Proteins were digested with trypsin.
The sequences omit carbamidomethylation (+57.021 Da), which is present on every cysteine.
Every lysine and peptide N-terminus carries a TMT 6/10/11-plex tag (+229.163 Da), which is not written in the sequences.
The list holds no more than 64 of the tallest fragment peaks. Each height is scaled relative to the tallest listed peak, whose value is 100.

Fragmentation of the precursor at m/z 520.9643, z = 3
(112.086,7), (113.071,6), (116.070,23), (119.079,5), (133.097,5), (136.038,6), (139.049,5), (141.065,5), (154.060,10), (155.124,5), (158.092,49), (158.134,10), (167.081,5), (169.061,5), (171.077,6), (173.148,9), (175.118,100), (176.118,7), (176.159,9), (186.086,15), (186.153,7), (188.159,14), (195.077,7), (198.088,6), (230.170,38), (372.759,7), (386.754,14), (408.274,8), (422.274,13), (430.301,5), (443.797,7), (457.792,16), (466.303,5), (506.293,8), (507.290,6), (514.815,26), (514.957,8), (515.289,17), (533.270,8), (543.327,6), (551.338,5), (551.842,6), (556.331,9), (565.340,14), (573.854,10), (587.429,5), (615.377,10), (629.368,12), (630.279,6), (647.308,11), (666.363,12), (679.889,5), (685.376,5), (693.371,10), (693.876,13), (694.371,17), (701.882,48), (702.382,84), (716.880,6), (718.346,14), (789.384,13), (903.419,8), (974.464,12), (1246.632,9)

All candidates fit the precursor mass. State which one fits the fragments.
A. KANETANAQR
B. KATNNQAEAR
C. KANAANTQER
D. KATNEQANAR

The answer is KANAANTQER, option C.

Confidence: 99%
Fragment annotation: {"112.086": "R-NH3 immonium", "158.092": "y1-NH3+", "175.118": "y1+", "186.086": "int AN", "230.170": "cleaved tag", "386.754": "b3++", "422.274": "b4++", "457.792": "b5++", "506.293": "b6-NH3++", "514.815": "b6++", "514.957": "p-H2O+++", "515.289": "p-NH3+++", "533.270": "y4+", "556.331": "b7-H2O++", "565.340": "b7++", "587.429": "b1+", "629.368": "b8++", "630.279": "y5-NH3+", "647.308": "y5+", "685.376": "b9-NH3++", "718.346": "y6+", "789.384": "y7+", "903.419": "y8+", "974.464": "y9+"}